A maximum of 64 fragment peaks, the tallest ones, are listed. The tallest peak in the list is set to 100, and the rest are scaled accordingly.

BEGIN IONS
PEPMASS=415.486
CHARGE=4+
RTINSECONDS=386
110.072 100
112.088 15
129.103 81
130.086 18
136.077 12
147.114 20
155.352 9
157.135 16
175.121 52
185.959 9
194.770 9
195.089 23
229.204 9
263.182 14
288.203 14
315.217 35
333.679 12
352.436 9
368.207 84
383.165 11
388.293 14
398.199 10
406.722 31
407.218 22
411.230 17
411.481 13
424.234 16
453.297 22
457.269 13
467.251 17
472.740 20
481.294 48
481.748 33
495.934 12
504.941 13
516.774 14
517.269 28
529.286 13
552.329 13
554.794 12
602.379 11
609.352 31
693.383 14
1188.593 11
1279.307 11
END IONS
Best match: RPNLAGHTDATHKLK (high)
Modifications: none
Calculated mass: 1657.9012 Da
Bond coverage: 12 of 14
Protein match: Uncharacterized domain UPF0066, YaeB-like domain (DEACI_1298, A0A8S0Y2D2)
Residues: 222-236
Measured neutral mass: 1657.915 Da
Fragment annotation: imm H = 110.072, b3 = 368.207, y1-H2O = 129.103, b4 = 481.294, b9 2+ = 481.748, b6 = 609.352, b10 2+ = 517.269, internal-GH = 195.089, a4 = 453.297, b9-H2O 2+ = 472.740, y1 = 147.114, y1-NH3 = 130.086, b13 3+ = 467.251, parent-NH3 4+ = 411.230, b8 2+ = 424.234, imm R-NH3 = 112.088, y4 2+ = 263.182, y3 = 388.293, b5 = 552.329, b14 3+ = 504.941, y8 2+ = 457.269, parent-NH3 4+ iso1 = 411.481

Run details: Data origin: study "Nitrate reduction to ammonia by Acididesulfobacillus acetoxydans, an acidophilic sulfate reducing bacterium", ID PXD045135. Organism of origin: Acididesulfobacillus acetoxydans. Sample conditions: strain: DSM 29876; material: cells; medium: anoxic basal medium with glycerol and yeast extract; time: mid-exponential phase; treatment: sulfate as electron acceptor (20 mM sulfate). Digestion: trypsin. Precursors were fragmented using HCD; instrument: Orbitrap Exploris 480.